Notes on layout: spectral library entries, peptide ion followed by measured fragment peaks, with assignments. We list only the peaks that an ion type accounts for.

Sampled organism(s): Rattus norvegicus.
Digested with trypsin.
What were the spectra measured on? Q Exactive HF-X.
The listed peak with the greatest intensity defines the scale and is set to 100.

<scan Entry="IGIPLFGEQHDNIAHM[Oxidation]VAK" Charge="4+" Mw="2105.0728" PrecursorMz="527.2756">
<masses>200.140 218.150 284.200 317.220 358.210 456.480 464.250 537.310 576.280 601.310 631.800 672.350 701.350 733.350 798.360 806.880 831.420 863.420 899.470 1014.490 1087.560 1151.560</masses>
<heights>42 47 19 36 22 16 35 24 38 29 42 52 53 52 15 100 34 41 26 23 18 33</heights>
<ann>"y2-18" "y2" "b3" "y3" "internal PLF" "y16^4" "y4" "y5-64" "y10^2" "y5" "y11-17^2" "y6" "y13-64^2" "y13^2" "y14-17^2" "y14^2" "y15-64^2" "y15^2" "y8" "y9" "y10-64" "y10"</ann>
</scan>
Certainty: confident